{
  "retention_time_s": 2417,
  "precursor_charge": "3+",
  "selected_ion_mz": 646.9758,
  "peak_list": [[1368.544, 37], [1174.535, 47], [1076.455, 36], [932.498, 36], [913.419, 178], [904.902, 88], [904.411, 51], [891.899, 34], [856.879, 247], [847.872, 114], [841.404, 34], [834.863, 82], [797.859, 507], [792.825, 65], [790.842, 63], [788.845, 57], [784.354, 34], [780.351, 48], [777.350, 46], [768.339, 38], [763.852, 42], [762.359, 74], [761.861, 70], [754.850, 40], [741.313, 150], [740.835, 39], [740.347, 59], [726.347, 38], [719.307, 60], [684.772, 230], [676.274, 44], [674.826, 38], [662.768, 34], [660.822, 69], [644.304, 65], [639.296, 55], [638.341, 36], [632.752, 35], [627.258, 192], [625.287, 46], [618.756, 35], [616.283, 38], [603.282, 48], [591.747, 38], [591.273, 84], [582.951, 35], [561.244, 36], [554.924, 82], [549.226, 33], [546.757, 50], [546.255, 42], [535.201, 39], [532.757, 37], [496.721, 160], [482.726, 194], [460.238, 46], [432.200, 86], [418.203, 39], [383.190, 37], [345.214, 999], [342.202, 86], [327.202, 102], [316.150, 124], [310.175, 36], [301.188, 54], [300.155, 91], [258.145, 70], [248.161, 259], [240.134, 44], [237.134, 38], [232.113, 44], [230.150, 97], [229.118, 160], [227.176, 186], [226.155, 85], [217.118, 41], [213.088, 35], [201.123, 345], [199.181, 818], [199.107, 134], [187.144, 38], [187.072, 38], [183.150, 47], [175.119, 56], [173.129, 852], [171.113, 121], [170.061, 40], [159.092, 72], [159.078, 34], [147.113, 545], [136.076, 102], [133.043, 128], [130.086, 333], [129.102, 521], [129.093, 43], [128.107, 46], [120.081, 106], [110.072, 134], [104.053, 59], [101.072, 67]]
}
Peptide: ILDALQGNEVGTVMDPTK with a calcium ion in place of two protons (+37.947 Da); the site is not settled
Match confidence: highly likely
Neutral mass: 1937.906 Da
Peak labels: imm(Q) 101.072, imm(M) 104.053, y(1)-H2O 129.102, y(1)-NH3 130.086, y(1) 147.113, a(2) 199.181, b(2) 227.176, y(2)-H2O 230.150, internal VGT-H2O 240.134, y(2) 248.161, internal VGT 258.145, internal LDA 300.155, y(3)-H2O 327.202, b(3) 342.202, y(3) 345.214, y(4) 460.238, y(10)-NH3²⁺ 549.226, y(14)²⁺ 763.852, y(15)-NH3²⁺ 790.842, y(16)-H2O²⁺ 847.872, y(16)²⁺ 856.879, y(17)-H2O²⁺ 904.411, y(17)-NH3²⁺ 904.902, y(17)²⁺ 913.419

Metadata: This sample is of Salmo salar origin. The sample: material: blood serum. The peptides come from proteins digested with trypsin. Acquisition details: instrument Q Exactive, fragmentation HCD.